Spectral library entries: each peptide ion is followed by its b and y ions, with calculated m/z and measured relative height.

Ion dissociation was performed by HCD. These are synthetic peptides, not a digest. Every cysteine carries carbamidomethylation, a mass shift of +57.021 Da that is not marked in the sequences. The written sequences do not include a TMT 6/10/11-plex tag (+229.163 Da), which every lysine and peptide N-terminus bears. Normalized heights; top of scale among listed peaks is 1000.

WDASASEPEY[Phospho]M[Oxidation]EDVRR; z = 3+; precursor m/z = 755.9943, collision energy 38
166.114:40 "y2^2+"
175.119:810 "y1"
215.648:970 "y3^2+"
273.161:280 "y4^2+"
331.220:80 "y2"
337.683:130 "y5^2+"
411.200:80 "y6^2+"
416.250:220 "b1"
430.288:430 "y3"
531.276:720 "b2"
532.715:100 "y7^2+"
545.315:130 "y4"
602.314:480 "b3"
645.763:430 "y9^2+"
674.358:70 "y5"
689.346:600 "b4"
760.383:690 "b5"
847.415:620 "b6"
976.457:1000 "b7"
1202.553:80 "b9"
1290.518:60 "y9"

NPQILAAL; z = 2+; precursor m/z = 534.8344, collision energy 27
132.102:138 "y1"
203.139:345 "y2"
274.176:69 "y3"
344.213:69 "b1"
387.260:34 "y4"
569.324:414 "b3"
682.409:1000 "b4"
795.493:396 "b5"
866.530:396 "b6"
937.567:138 "b7"

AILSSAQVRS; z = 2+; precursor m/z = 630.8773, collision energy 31
106.050:40 "y1"
262.151:110 "y2"
301.207:760 "b1"
361.219:60 "y3"
414.291:600 "b2"
527.375:300 "b3"
578.356:1000 "b9^2+"
614.407:210 "b4"
647.347:140 "y6"
701.440:230 "b5"
734.379:300 "y7"
772.477:300 "b6"
847.463:410 "y8"
900.535:350 "b7"
960.547:410 "y9"
999.604:90 "b8"

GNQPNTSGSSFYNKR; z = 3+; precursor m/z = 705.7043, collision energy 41
175.119:260 "y1"
266.692:30 "y2^2+"
287.192:180 "b1"
323.714:20 "y3^2+"
401.235:460 "b2"
405.245:40 "y4^2+"
478.779:30 "y5^2+"
522.295:30 "y6^2+"
529.293:1000 "b3"
532.377:30 "y2"
565.811:30 "y7^2+"
594.322:50 "y8^2+"
626.346:20 "b4"
637.838:50 "y9^2+"
646.420:40 "y3"
688.362:60 "y10^2+"
740.389:180 "b5"
745.383:50 "y11^2+"
793.910:240 "y12^2+"
809.483:70 "y4"
841.437:60 "b6"
928.469:40 "b7"
956.552:60 "y5"
985.490:50 "b8"
1043.583:70 "y6"
1072.522:30 "b9"
1130.616:50 "y7"
1159.554:30 "b10"
1187.637:120 "y8"
1274.669:110 "y9"
1306.623:20 "b11"
1375.717:70 "y10"
1489.760:50 "y11"
1586.812:120 "y12"

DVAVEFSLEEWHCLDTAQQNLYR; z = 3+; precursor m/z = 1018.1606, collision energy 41
175.119:370 "y1"
338.182:100 "y2"
345.197:570 "b1"
444.266:400 "b2"
451.266:40 "y3"
515.303:820 "b3"
565.309:80 "y4"
614.371:710 "b4"
693.368:70 "y5"
743.414:1000 "b5"
821.426:60 "y6"
890.482:250 "b6"
892.464:130 "y7"
977.514:350 "b7"
993.511:330 "y8"
1090.598:50 "b8"
1108.538:110 "y9"
1219.641:140 "b9"
1221.622:170 "y10"
1348.683:110 "b10"
1381.653:140 "y11"

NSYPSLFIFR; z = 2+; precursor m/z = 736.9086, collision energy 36
175.119:606 "y1"
322.187:121 "y2"
344.213:394 "b1"
431.245:576 "b2"
435.271:91 "y3"
565.306:91 "y9^2+"
582.340:91 "y4"
594.308:818 "b3"
691.361:61 "b4"
695.424:61 "y5"
778.393:545 "b5"
782.456:91 "y6"
879.509:1000 "y7"
891.477:909 "b6"
1038.546:758 "b7"
1042.572:273 "y8"
1129.604:455 "y9"
1151.630:212 "b8"
1298.698:182 "b9"

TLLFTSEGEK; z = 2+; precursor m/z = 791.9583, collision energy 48
331.218:1000 "b1"
376.276:230 "y1"
444.302:690 "b2"
505.318:40 "y2"
557.386:320 "b3"
562.340:130 "y3"
691.382:30 "y4"
704.454:70 "b4"
778.414:50 "y5"
805.502:30 "b5"
879.462:30 "y6"
892.534:10 "b6"
1026.531:20 "y7"

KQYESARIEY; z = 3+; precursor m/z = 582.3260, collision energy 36
182.081:364 "y1"
294.218:394 "b1^2+"
311.124:30 "y2"
358.247:394 "b2^2+"
439.779:333 "b3^2+"
504.300:879 "b4^2+"
547.816:849 "b5^2+"
580.309:61 "y4"
583.335:1000 "b6^2+"
587.428:91 "b1"
651.346:121 "y5"
661.385:61 "b7^2+"
738.378:545 "y6"
867.421:394 "y7"
1030.484:303 "y8"
1158.543:364 "y9"

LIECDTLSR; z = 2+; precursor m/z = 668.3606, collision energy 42
175.119:930 "y1"
262.151:210 "y2"
343.254:930 "b1"
375.235:130 "y3"
456.338:470 "b2"
476.283:1000 "y4"
585.381:360 "b3"
591.310:60 "y5"
745.412:80 "b4"
751.340:130 "y6"
860.439:420 "b5"
880.383:80 "y7"
961.486:90 "b6"
993.467:120 "y8"
1074.570:10 "b7"

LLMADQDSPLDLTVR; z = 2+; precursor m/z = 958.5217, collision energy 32
175.119:260 "y1"
274.187:50 "y2"
343.254:620 "b1"
375.235:90 "y3"
456.338:550 "b2"
488.319:970 "y4"
587.379:420 "b3"
603.346:60 "y5"
658.416:240 "b4"
773.443:690 "b5"
787.398:10 "y14^2+"
813.483:170 "y7"
900.515:1000 "y8"
901.501:360 "b6"
1015.542:140 "y9"
1016.528:830 "b7"
1103.560:320 "b8"
1143.600:470 "y10"
1258.627:170 "y11"
1313.697:60 "b10"
1329.664:330 "y12"
1428.724:450 "b11"
1460.705:340 "y13"
1541.808:50 "b12"
1573.789:320 "y14"
1642.856:40 "b13"